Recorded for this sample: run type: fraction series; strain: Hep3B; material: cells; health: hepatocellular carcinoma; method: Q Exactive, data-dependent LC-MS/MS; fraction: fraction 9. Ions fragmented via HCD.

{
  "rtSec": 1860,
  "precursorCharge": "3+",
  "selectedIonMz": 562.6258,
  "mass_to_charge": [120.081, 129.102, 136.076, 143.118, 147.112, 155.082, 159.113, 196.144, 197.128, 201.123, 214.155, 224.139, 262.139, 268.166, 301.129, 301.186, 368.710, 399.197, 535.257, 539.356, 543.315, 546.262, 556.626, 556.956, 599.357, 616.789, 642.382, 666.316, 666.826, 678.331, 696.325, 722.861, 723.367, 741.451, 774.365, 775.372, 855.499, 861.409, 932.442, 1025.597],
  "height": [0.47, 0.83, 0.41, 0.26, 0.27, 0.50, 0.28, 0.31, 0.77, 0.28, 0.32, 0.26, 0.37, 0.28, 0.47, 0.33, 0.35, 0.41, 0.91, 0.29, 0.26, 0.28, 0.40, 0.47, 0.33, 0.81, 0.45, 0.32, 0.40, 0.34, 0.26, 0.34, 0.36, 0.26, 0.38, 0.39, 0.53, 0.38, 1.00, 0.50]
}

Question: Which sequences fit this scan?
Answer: QLLVYHADSLFHDK
Confidence: 99%
Other contenders: none close

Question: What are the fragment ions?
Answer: 147.112 [y1 +K], 262.139 [y2 +D], 399.197 [y3 +H], 546.262 [y4 +F], 861.409 [y7 +DSL], 932.442 [y8 +A], 535.257 [y9²⁺ +H], 616.789 [y10²⁺ +Y], 666.316 [y11²⁺ +V], 722.861 [y12²⁺ +L], 129.102 [y1-H2O], 224.139 [b2-H2O], 599.357 [b5-H2O], 368.710 [b6-H2O²⁺], 214.155 [a2], 556.626 [p-H2O³⁺], 556.956 [p-NH3³⁺], 201.123 [int(SL)], 301.129 [int(YH)], 120.081 [F immonium], 136.076 [Y immonium], 723.367 [y12²⁺ iso1]

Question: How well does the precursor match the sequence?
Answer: Against the calculated m/z of 562.6264, the error is -1.0 ppm.